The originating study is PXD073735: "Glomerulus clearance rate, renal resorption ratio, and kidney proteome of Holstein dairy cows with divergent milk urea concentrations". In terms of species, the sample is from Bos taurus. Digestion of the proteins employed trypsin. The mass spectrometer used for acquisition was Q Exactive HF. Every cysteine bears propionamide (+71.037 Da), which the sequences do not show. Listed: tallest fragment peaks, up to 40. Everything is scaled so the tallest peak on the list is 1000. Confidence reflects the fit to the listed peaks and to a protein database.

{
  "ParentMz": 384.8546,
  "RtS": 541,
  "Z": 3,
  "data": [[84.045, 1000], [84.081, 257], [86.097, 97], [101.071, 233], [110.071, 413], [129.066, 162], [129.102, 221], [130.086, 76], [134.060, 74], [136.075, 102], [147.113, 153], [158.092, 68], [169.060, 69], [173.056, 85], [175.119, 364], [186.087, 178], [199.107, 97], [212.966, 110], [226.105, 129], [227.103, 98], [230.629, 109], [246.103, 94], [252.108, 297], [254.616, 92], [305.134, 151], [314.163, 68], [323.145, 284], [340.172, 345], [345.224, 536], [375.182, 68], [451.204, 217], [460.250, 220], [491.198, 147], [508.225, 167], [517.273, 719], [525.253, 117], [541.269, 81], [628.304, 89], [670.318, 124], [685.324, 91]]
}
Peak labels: 175.119 -> y1; 345.224 -> y3; 460.250 -> y4; 230.629 -> y4 2+; 517.273 -> y5; 252.108 -> b2; 323.145 -> b3; 451.204 -> b4; 226.105 -> b4 2+; 508.225 -> b5; 254.616 -> b5 2+; 158.092 -> y1-NH3; 628.304 -> y6-NH3; 685.324 -> y7-NH3; 305.134 -> b3-H2O; 491.198 -> b5-NH3; 246.103 -> b5-NH3 2+; 173.056 -> internal-GN(deam); 186.087 -> internal-NA; 84.045 -> imm. Q-NH3; 86.097 -> imm. L/I; 101.071 -> imm. Q; 110.071 -> imm. H
Match: HNAQGQGN(deam)GLR (prob. 0.99)
Modifications: deamidation on N8
Calculated mass: 1151.5432 Da
Error: -1.0 ppm
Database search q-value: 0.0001
Protein match: Protein phosphatase 1A (PPM1A, O62829)
Species: Bos taurus
Measured neutral mass: 1151.542 Da